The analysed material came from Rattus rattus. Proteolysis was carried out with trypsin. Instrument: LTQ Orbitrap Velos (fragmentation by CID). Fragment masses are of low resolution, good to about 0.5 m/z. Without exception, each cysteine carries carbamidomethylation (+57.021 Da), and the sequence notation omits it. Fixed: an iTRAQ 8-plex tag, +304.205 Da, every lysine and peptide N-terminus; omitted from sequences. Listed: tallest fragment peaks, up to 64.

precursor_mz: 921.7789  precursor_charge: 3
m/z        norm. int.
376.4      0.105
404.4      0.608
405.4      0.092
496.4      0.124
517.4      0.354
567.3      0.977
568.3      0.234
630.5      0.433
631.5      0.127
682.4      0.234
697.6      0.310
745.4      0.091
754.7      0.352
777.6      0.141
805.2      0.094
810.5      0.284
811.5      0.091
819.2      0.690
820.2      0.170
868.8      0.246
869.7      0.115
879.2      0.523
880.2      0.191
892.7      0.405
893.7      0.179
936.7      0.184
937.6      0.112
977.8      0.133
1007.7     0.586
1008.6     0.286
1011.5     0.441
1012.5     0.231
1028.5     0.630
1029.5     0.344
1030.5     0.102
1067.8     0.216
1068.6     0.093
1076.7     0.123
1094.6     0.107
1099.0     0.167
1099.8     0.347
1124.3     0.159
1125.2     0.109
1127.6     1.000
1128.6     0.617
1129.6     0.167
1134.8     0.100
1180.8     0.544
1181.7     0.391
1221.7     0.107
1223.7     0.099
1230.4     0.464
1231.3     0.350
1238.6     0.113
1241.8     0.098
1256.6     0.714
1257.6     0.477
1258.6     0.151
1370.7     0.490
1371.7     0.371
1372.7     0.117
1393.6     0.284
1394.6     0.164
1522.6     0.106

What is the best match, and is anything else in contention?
{"VLIFDDSFEHEVW[Dioxidation]QDASSFR": "90%"}

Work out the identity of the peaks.
* 496.4 = y4
* 567.3 = y5
* 682.4 = y6
* 1028.5 = y8
* 1127.6 = y9
* 1256.6 = y10
* 1393.6 = y11
* 697.6 = y11^2
* 1522.6 = y12
* 879.2 = y14^2
* 936.7 = y15^2
* 1067.8 = y17^2
* 1124.3 = y18^2
* 1180.8 = y19^2
* 404.4 = b1
* 517.4 = b2
* 630.5 = b3
* 777.6 = b4
* 892.7 = b5
* 1007.7 = b6
* 1094.6 = b7
* 1241.8 = b8
* 1370.7 = b9
* 754.7 = b10^2
* 819.2 = b11^2
* 868.8 = b12^2
* 977.8 = b13^2
* 1099.0 = b15^2
* 1134.8 = b16^2
* 1221.7 = b18^2
* 1238.6 = y10-18
* 1076.7 = b7-18
* 1223.7 = b8-18
* 376.4 = a1
* 405.4 = b1 M+1
* 568.3 = y5 M+1
* 631.5 = b3 M+1
* 893.7 = b5 M+1
* 1008.6 = b6 M+1
* 1029.5 = y8 M+1
* 1128.6 = y9 M+1
* 1257.6 = y10 M+1
* 1371.7 = b9 M+1
* 1394.6 = y11 M+1

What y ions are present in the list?
y4, y5, y6, y8, y9, y10, y11, y12, y14, y15, y17, y18 and y19.

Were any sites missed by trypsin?
Zero missed sites.